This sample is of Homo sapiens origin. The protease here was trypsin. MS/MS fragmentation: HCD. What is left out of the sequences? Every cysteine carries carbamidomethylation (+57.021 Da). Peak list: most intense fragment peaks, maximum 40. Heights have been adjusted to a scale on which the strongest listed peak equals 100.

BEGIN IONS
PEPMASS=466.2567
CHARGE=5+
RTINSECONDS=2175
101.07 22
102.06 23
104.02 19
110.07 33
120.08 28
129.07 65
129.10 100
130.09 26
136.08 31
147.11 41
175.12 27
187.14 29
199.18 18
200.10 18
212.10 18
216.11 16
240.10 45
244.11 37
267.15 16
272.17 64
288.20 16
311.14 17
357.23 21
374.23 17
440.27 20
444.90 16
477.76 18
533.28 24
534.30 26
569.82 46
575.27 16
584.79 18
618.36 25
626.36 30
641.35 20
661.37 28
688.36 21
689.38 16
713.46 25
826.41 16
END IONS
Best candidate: EQAQQLHQLLALKEQEHRK [90%]
Modifications: none
Theoretical neutral mass: 2326.2506 Da
Error: -1.5 ppm
Share of listed intensity explained: 42%
Bonds covered: 7 of 18
Source protein: Leucine-rich repeat and coiled-coil domain-containing protein 1 (LRRCC1, Q9C099)
Measured neutral mass: 2326.247 Da
Order taken from the database: E1-L9, E14-E16, H17-R18
Fragment matches: 101.07: Q immonium; 102.06: a1; 110.07: H immonium; 129.10: y1-H2O; 130.09: y1-NH3; 147.11: y1; 240.10: b2-H2O; 311.14: b3-H2O; 440.27: y3; 477.76: y7^2; 534.30: y8^2; 569.82: y9^2; 626.36: y10^2; 826.41: y6